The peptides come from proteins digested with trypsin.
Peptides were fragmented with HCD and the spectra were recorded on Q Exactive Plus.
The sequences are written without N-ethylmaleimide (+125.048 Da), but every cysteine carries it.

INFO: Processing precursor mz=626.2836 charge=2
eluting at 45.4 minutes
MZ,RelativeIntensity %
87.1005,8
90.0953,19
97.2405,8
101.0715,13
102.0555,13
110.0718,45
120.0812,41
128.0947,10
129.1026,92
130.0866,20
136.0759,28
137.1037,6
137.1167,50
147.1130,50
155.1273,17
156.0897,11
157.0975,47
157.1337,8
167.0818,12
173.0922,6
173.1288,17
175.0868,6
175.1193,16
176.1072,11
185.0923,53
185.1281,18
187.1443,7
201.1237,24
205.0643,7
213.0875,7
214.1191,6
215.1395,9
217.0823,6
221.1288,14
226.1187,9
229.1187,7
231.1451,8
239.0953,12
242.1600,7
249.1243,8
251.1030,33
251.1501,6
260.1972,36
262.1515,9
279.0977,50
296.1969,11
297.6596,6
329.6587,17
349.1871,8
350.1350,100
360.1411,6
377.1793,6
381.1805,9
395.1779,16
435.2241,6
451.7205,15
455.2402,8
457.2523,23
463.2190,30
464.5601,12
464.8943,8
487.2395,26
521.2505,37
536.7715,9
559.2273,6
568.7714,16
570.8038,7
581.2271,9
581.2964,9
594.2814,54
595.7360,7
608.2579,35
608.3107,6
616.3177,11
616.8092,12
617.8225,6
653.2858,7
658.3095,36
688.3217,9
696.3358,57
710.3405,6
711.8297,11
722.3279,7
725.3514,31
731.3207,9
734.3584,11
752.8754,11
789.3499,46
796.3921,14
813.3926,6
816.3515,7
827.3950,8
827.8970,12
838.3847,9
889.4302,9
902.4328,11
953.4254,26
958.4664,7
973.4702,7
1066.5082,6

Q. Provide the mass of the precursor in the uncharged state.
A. Evaluating 2 × (m/z − 1.00728) gives 1250.553 Da.

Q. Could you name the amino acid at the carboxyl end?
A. Arginine, i.e. R.

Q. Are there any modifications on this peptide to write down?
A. Yes, the peptide is modified: oxidation on M10.

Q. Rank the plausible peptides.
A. DYAIMHGAAM[Oxidation]R
Probability: 0.99

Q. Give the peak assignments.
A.
110.0718  Imm-H
136.0759  Imm-Y
175.1193  y(1)
251.1030  a(2)
279.0977  b(2)
297.6596  y(6)-64(2+)
329.6587  y(6)(2+)
350.1350  b(3)
395.1779  y(7)(2+)
435.2241  a(4)
451.7205  y(8)(2+)
455.2402  y(9)-64(2+)
457.2523  y(5)-64
463.2190  b(4)
487.2395  y(9)(2+)
521.2505  y(5)
536.7715  y(10)-64(2+)
568.7714  y(10)(2+)
594.2814  parent-64(2+)
658.3095  y(6)
725.3514  y(7)-64
731.3207  b(6)
789.3499  y(7)
902.4328  y(8)
973.4702  y(9)